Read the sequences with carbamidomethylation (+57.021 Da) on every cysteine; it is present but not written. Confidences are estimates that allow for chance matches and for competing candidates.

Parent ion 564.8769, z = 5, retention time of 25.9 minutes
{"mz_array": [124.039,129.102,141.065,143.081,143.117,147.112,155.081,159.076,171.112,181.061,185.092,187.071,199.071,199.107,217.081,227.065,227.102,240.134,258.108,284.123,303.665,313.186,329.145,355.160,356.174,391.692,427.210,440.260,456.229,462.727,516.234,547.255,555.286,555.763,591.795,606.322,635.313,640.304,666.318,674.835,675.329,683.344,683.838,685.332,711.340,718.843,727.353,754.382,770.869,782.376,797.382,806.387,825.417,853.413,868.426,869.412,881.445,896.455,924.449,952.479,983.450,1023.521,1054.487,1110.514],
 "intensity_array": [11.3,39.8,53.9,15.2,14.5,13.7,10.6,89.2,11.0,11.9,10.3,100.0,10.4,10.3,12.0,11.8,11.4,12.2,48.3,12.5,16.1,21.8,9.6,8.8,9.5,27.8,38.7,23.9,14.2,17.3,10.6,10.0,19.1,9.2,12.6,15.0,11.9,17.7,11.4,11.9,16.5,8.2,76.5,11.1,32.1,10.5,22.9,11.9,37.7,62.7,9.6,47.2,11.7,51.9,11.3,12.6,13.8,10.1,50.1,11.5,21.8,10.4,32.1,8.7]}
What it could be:
1) GEAAAERPGEAAVASSPSKANGQEN[+0.9840]GHVK (prob. 0.90)
2) GEAAAERPGEAAVASSPSKAN[+0.9840]GQENGHVK (prob. 0.05)
Modifications: deamidation on N25
Elemental formula: C115H186N38O45
Explained intensity: 65%
Bonds covered: 17 of 28
Order not shown by the fragments: G1-E2, A5-P8, G9-A12, G22-E24, G26-V28
Identified fragments (best match): 129.10 y(1)-H2O, 143.08 internal AA, 143.12 internal AV-CO, 147.11 y(1), 155.08 internal PG, 159.08 a(2), 171.11 internal AV, 185.09 internal SP, 187.07 b(2), 258.11 b(3), 284.12 internal PGE, 313.19 internal PSK, 329.15 b(4), 355.16 internal PGEA, 391.69 b(8)^2, 440.26 y(4), 456.23 y(13)^3, 555.29 y(5), 555.76 b(12)^2, 591.80 y(11)^2, 635.31 y(12)^2, 666.32 y(6)-H2O, 674.84 y(13)-H2O^2, 675.33 b(15)-H2O^2, 683.84 y(13)^2, 718.84 b(16)-H2O^2, 727.35 y(14)^2, 754.38 a(8), 770.87 y(15)^2, 782.38 b(8), 797.38 y(16)-H2O^2, 806.39 y(16)^2, 869.41 y(8), 983.45 y(9), 1054.49 y(10), 1110.51 b(12)

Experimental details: Sample species: Homo sapiens. Experimental condition: clinical group: histologically normal; time: fetal; material: liver; extract: basic reversed-phase peptide fractionation; method: basic reversed-phase fractionation, LTQ Orbitrap Elite; fraction: 01. Digestion protease: trypsin. Fragmentation = HCD.